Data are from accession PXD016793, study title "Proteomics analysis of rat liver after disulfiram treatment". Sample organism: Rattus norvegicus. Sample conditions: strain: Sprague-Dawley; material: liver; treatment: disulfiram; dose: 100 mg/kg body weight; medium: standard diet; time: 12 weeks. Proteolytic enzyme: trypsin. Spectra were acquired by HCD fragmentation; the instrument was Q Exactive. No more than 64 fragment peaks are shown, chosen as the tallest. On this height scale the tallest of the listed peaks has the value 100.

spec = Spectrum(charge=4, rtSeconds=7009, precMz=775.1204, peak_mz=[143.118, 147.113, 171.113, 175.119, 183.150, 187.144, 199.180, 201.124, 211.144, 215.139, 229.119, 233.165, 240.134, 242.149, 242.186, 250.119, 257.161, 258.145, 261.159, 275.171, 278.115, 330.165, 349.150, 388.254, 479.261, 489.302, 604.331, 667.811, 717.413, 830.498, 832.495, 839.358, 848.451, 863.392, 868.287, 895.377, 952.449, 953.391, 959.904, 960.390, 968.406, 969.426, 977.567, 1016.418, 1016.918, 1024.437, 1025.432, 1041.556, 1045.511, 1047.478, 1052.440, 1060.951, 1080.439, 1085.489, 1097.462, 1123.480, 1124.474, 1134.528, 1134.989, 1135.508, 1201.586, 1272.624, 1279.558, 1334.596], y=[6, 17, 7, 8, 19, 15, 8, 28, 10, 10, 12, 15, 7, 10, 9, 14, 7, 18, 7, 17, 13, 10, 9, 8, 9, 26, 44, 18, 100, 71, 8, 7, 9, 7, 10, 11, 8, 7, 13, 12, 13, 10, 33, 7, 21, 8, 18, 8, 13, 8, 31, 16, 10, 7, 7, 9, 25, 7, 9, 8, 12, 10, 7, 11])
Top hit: QC(+57.02)TDHGADLVSIHNEEENAFILDTLQK (confidence 90%)
Modifications: carbamidomethylation on C2 | Molecular formula: C131H205N37O48S | Calculated monoisotopic mass: 3096.4458 Da | Mass error: +2.1 ppm | Backbone bonds with an ion: 12 of 26 | From protein: CD302 antigen (Cd302, Q5FVR3) | Order not shown by the fragments: Q1-V10, S11-E15
Annotated peaks:
ion	m/z
y1	147.113
internal-TL-CO	187.144
internal-SI	201.124
internal-TL	215.139
internal-DL	229.119
internal-FI-CO	233.165
internal-LQ	242.149
y2-H2O	257.161
y2-NH3	258.145
internal-FI	261.159
y2	275.171
internal-LDT	330.165
y3	388.254
y4	489.302
y5	604.331
y6	717.413
y7	830.498
b15(2+)	839.358
b8-NH3	868.287
b16-NH3(2+)	895.377
b17-NH3(2+)	959.904
b17(2+)	968.406
y8	977.567
b18-H2O(2+)	1016.418
b18-NH3(2+)	1016.918
b18(2+)	1025.432
b19-NH3(2+)	1052.440
b19(2+)	1060.951
b10-NH3	1080.439
b10	1097.462